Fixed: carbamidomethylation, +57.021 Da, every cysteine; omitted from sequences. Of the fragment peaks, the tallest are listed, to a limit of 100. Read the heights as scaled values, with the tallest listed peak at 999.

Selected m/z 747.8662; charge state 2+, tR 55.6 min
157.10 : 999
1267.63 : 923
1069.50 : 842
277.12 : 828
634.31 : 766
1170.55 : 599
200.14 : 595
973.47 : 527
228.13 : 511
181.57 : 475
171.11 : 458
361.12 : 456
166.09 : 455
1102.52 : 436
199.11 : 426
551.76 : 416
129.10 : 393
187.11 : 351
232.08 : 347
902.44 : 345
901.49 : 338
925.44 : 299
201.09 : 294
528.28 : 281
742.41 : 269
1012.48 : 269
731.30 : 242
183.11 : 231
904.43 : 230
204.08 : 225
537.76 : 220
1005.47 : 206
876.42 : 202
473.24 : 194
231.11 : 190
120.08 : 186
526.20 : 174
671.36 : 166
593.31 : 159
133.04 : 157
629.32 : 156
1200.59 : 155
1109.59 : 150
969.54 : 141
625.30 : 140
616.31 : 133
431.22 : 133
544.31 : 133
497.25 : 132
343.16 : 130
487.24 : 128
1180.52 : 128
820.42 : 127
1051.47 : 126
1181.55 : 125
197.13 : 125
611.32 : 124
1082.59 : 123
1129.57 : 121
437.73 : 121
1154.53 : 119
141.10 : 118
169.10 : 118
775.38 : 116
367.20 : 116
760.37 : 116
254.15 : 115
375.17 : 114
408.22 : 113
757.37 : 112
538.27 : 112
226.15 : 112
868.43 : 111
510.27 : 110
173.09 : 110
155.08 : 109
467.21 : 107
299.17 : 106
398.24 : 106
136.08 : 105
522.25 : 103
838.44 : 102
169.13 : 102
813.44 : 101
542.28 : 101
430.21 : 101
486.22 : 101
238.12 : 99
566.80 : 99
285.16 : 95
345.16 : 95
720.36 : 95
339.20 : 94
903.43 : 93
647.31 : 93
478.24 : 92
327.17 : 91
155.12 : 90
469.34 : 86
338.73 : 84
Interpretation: VGAPTGSGKTICAEF (high, 99%)
Modifications: only the fixed ones
Molecular formula: C64H103N17O22S
Cleavages seen: 11 of 14
Species: Homo sapiens
Measured neutral mass: 1493.718 Da
Ions assigned: 166.09 y1; 526.20 y4; 868.43 y7; 925.44 y8; 1012.48 y9; 1069.50 y10; 1170.55 y11; 634.31 y12²⁺; 157.10 b2; 228.13 b3; 969.54 b11; 1129.57 b12; 1200.59 b13; 277.12 y2-H2O; 1051.47 y10-H2O; 625.30 y12-H2O²⁺; 408.22 b5-H2O; 838.44 b10-H2O; 129.10 a2; 200.14 a3; 327.17 int(GAPT); 343.16 int(PTGS); 345.16 int(ICA); 361.12 int(CAE); 375.17 int(TIC); 528.28 int(PTGSGK); 120.08 imm F; 133.04 imm C(cam)

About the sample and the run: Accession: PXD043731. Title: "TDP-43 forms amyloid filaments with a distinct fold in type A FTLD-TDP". Origin (species): Homo sapiens. Peptides were produced with chymotrypsin as the protease. Acquisition details: instrument Orbitrap Eclipse, fragmentation HCD.